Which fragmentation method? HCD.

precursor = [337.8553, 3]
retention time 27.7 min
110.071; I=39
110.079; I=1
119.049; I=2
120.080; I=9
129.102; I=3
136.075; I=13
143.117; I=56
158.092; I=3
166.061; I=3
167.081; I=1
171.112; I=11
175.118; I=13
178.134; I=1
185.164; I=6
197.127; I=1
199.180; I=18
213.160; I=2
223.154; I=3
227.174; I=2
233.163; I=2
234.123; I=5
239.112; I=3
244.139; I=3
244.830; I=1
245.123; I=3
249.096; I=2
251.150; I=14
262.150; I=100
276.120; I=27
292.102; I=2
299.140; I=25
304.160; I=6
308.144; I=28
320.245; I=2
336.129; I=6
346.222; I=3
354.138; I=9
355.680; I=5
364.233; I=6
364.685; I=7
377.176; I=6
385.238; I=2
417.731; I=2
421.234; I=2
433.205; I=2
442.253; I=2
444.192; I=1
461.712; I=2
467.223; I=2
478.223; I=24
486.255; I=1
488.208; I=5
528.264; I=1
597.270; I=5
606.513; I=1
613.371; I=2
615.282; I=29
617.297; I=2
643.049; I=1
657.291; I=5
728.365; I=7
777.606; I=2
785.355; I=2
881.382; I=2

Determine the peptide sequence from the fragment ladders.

Precursor neutral mass is 1010.544 Da (m/z 337.8553, charge state 3+).

From a start of water plus a proton (19.018), the y ions read from the C-terminal end:
y1 175.118: +156.100 = R
y2 262.150: +87.032 = S
y3 377.176: +115.026 = D
y4 478.223: +101.047 = T
y5 615.282: +137.059 = H
y6 728.365: +113.083 = L/I
Spacing between the final y ion and MH+: 283.19 = a stretch of undetermined residues

Result: [283.19 Da]LHTDSR, incomplete where a mass is shown. L stands for leucine or isoleucine, which have the same mass.

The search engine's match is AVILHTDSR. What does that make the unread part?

283.19 = AVI (calculated 283.190)
Its calculated mass is 1010.551 Da, and the precursor gives 1010.544.

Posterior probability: 99%
Assignments:
110.071 → imm. H
143.117 → a2
158.092 → y1-17
171.112 → b2
175.118 → y1
185.164 → VI-28 internal
199.180 → IL-28 internal
213.160 → VI internal
223.154 → LH-28 internal
227.174 → IL internal
239.112 → HT internal
244.139 → y2-18
245.123 → y2-17
251.150 → LH internal
262.150 → y2
299.140 → y5-18^2
308.144 → y5^2
336.129 → HTD-18 internal
354.138 → HTD internal
355.680 → y6-18^2
364.233 → ILH internal
364.685 → y6^2
377.176 → y3
467.223 → LHTD internal
478.223 → y4
597.270 → y5-18
615.282 → y5
728.365 → y6